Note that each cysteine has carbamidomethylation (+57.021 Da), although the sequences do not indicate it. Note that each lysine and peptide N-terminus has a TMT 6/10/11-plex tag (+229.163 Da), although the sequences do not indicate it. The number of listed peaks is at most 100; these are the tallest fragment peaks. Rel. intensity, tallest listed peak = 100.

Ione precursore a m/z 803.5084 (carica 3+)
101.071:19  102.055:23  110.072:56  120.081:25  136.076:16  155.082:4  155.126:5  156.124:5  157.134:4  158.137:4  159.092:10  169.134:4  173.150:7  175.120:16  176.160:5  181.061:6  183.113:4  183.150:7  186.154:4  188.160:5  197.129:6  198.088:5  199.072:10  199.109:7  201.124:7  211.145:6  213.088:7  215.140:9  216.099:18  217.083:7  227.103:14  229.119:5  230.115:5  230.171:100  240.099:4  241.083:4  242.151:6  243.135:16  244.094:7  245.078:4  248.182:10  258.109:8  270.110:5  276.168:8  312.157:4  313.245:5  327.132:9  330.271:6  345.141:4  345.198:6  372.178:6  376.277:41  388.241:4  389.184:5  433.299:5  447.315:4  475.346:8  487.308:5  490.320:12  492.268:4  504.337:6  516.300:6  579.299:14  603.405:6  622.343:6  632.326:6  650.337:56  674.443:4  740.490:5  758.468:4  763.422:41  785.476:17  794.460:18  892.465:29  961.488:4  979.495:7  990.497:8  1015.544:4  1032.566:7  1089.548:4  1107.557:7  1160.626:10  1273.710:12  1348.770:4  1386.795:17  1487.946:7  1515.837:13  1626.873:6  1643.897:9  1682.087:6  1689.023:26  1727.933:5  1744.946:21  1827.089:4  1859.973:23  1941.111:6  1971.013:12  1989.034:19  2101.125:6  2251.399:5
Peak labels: 376.277 = y1 +K | 447.315 = y2 +A | 388.241 = b2 +SA | 516.300 = b3 +Q | 101.071 = imm Q | 102.055 = imm E | 230.171 = intact tag
Ranking: {"SAQPLPLKIEELALAK": "90%"}
Precursor mass error: +0.5 ppm
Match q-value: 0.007
Source protein: Apoptotic chromatin condensation inducer in the nucleus (ACIN1, Q9UKV3)
Position in protein: 525-540
Observed mass: 2407.503 Da
Stretches of unproven order: S1-A2, P4-L14

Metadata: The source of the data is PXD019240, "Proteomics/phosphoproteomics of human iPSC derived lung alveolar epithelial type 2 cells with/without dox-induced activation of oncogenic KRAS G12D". Taxon: Homo sapiens. Conditions of this sample: strain: iPSC line with NKX2-1 GFP and SFTPC tdTomato reporters; material: iPSC-derived alveolar epithelial type 2 cells; genotype: doxycycline-inducible KRAS G12D in AAVS1; extract: whole proteome; tmt mix: doxycycline vs vehicle. The peptides come from proteins digested with trypsin. Source instrument: Q Exactive HF-X. Note that fragments of known charge are reported as if singly charged.